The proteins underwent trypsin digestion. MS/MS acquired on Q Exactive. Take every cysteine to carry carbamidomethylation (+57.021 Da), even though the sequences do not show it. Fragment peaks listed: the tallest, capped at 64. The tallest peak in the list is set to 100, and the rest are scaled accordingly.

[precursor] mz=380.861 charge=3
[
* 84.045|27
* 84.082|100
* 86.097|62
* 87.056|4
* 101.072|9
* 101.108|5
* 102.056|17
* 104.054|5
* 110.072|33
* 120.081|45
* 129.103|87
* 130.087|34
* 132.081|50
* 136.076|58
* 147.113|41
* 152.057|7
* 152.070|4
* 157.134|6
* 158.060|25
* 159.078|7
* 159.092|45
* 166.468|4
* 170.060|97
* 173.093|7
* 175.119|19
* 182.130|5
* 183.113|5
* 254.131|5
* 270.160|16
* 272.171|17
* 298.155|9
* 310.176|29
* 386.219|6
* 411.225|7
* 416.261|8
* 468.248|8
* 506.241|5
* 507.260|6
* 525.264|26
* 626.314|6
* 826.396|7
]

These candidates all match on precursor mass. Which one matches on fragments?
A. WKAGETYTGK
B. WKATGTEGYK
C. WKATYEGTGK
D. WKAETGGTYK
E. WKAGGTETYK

Best fit: D
b and y ion matches: 4 for A, 4 for B, 3 for C, 8 for D and 5 for E.

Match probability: 0.99
Fragment ions:
84.082  immonium K-NH3
129.103  y1-H2O
136.076  immonium Y
159.092  immonium W
147.113  y1
130.087  y1-NH3
310.176  y2
84.045  immonium E-H2O
525.264  y5
102.056  immonium E
298.155  b2-NH3
468.248  y4
411.225  y3
826.396  y8
626.314  y6
507.260  y5-H2O
386.219  b3
101.108  immonium K
254.131  y5-H2O++